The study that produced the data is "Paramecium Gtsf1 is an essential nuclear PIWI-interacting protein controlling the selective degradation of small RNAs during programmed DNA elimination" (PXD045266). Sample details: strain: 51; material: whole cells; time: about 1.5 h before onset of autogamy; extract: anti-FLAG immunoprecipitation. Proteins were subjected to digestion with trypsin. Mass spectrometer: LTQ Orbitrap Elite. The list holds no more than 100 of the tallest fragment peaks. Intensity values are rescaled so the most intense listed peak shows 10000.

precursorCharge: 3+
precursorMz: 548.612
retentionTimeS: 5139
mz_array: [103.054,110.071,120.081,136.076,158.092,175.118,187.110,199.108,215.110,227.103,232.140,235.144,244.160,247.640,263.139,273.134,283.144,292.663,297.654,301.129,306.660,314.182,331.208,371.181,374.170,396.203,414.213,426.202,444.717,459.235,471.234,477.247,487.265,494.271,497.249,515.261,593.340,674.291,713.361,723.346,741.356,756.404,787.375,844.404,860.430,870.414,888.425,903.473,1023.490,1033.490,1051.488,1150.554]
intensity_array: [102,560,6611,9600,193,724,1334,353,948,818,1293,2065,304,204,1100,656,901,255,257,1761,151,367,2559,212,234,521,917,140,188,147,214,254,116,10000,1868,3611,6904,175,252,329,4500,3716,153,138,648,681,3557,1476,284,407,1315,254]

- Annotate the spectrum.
  y4+ (494.271), imm(Y) (136.076), y5+ (593.340), imm(F) (120.081), b6+ (741.356), y6+ (756.404), b4+ (515.261), b7+ (888.425), y3+ (331.208), internal YV-CO (235.144), b4-H2O+ (497.249), b2+ (301.129), y7+ (903.473), b8+ (1051.488), y2+ (232.140), internal YV (263.139), b3+ (414.213), internal PE (227.103), y1+ (175.118), b7-H2O+ (870.414), a2+ (273.134), a7+ (860.430), imm(H) (110.071), b3-H2O+ (396.203), y3-NH3+ (314.182), internal TP (199.108), b6-H2O+ (723.346), a8+ (1023.490), b5-H2O++ (297.654), y4-NH3+ (477.247), b9+ (1150.554), a6+ (713.361), internal PEF (374.170), b6++ (371.181), y4++ (247.640), y1-NH3+ (158.092), b7++ (444.717), b5++ (306.660), internal YVY (426.202), a4+ (487.265)

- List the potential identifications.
  HYLTPEFYVYVGR
Confidence: 99%